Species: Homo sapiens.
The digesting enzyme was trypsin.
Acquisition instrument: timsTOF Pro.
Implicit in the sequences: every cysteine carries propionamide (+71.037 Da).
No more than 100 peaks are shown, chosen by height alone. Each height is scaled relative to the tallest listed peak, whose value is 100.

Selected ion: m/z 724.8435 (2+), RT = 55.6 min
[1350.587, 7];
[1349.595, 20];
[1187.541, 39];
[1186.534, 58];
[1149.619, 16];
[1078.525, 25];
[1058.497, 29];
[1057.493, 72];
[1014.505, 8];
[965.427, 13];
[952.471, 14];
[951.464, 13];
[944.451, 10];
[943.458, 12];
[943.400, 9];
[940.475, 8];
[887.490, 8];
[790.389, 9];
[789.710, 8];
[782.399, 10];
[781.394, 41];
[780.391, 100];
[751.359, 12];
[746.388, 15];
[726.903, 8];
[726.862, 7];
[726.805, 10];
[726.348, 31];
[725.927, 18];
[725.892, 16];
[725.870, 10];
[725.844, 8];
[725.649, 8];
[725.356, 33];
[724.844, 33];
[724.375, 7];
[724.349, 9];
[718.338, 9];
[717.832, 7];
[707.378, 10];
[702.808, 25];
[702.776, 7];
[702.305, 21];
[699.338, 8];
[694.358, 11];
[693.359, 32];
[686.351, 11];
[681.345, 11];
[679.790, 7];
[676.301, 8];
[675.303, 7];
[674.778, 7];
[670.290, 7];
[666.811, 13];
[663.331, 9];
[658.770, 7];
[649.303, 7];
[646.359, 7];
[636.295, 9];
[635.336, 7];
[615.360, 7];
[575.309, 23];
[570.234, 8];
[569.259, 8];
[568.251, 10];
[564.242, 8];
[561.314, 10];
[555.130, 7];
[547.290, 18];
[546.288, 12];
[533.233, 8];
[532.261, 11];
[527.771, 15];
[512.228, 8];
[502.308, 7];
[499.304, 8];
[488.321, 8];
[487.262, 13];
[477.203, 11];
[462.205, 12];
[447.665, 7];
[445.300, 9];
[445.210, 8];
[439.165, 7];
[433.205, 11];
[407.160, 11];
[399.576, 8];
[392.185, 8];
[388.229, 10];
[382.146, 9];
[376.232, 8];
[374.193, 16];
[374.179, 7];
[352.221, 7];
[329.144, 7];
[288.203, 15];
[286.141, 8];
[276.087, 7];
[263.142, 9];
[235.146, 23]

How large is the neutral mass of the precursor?
1447.672 Da, where the mass equals 2 times (m/z − 1.00728).

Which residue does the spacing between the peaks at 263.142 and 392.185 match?
They sit 129.043 apart, and that matches glutamate (E) (residue mass 129.043).

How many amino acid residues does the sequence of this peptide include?
It has 11 residues.

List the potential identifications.
VYENYSFEELR
Probability correct: 99%

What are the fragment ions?
a2 = 235.146, b2 = 263.142, y2 = 288.203, b3 = 392.185, YEN internal = 407.160, y4 = 546.288, y10++ = 675.303, y5 = 693.359, y5 isotope = 694.358, p++ = 724.844, y6 = 780.391, y6 isotope = 781.394, y6 2nd isotope = 782.399, y7 = 943.458, y8 = 1057.493, y8 isotope = 1058.497, y9 = 1186.534, y9 isotope = 1187.541, y10 = 1349.595, y10 isotope = 1350.587

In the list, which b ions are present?
b2 and b3.

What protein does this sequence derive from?
E3 ubiquitin-protein ligase MYCBP2 (MYCBP2, O75592), residues 2378 to 2388.

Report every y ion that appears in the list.
y2, y4, y5, y6, y7, y8, y9 and y10.